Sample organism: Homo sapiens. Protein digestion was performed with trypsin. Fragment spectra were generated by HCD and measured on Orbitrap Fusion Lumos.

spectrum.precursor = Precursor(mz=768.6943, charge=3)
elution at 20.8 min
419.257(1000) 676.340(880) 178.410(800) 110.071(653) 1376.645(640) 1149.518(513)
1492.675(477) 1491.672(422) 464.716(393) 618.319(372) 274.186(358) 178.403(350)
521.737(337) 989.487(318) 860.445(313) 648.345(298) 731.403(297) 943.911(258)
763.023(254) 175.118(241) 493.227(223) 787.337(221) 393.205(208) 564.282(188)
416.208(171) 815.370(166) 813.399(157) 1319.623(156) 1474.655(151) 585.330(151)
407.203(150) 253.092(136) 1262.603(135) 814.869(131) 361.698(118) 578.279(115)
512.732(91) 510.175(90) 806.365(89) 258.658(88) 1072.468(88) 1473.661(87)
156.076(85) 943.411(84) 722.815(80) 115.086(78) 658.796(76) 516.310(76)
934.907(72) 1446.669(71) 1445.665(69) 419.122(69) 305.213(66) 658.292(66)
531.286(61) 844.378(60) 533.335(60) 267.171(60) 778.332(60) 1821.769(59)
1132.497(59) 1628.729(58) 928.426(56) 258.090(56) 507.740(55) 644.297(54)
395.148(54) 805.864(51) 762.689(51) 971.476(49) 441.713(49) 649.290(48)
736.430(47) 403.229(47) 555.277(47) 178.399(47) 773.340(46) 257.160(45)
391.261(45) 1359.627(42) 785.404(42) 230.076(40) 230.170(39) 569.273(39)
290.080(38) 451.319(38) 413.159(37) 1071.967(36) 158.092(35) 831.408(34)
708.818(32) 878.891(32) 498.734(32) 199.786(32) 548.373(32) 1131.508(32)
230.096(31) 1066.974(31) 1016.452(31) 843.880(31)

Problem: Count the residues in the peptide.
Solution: Number of residues: 17.

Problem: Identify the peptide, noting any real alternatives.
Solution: [TMTpro]-NPC[Carbamidomethyl]HN[Deamidated]GGLC[Carbamidomethyl]EEISQEVR (firm, 99%)

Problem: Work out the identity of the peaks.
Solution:
- 419.257: b1
- 676.340: b3
- 110.071: Imm-H
- 1376.645: y12
- 1149.518: y9
- 1492.675: y13 isotope
- 1491.672: y13
- 464.716: b5++
- 618.319: y5
- 274.186: y2
- 521.737: b7++
- 989.487: y8
- 860.445: y7
- 648.345: a3
- 731.403: y6
- 763.023: prec-NH3+++
- 175.118: y1
- 493.227: b6++
- 787.337: b11++
- 815.370: y14++ isotope
- 813.399: b4
- 1319.623: y11
- 1474.655: y13-NH3
- 407.203: b4++
- 253.092: int HN[Deamidated]
- 1262.603: y10
- 814.869: y14++
- 578.279: b8++
- 512.732: b7-H2O++
- 510.175: int PC[Carbamidomethyl]HN[Deamidated]
- 806.365: y14-H2O++ isotope
- 1473.661: y13-H2O
- 943.411: y16++
- 722.815: b10++
- 658.796: b9++ isotope
- 516.310: b2
- 419.122: int C[Carbamidomethyl]EE
- 305.213: whole tag
- 658.292: b9++
- 531.286: y4
- 844.378: b12++ isotope
- 778.332: b11-H2O++
- 1132.497: y9-NH3
- 1628.729: y14
- 928.426: b5
- 258.090: int PC[Carbamidomethyl]
- 395.148: int PC[Carbamidomethyl]H
- 805.864: y14-H2O++
- 762.689: prec-H2O+++
- 971.476: y8-H2O
- 649.290: b9-H2O++
- 403.229: y3
- 257.160: y2-NH3
- 391.261: a1
- 1359.627: y12-NH3
- 785.404: a4
- 230.076: int N[Deamidated]GG
- 569.273: b8-H2O++
- 290.080: int C[Carbamidomethyl]E
- 158.092: y1-NH3
- 1131.508: y9-H2O
- 230.096: int PC[Carbamidomethyl]-CO
- 843.880: b12++

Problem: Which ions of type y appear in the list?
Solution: y1, y2, y3, y4, y5, y6, y7, y8, y9, y10, y11, y12, y13, y14 and y16.

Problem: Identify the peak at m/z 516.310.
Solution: The ion b2 accounts for m/z 516.310: the first 2 residues (NP), charge 1+.

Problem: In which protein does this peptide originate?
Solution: Lactadherin (MFGE8, Q08431), residues 30 to 46.

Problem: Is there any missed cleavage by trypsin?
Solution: The peptide contains none.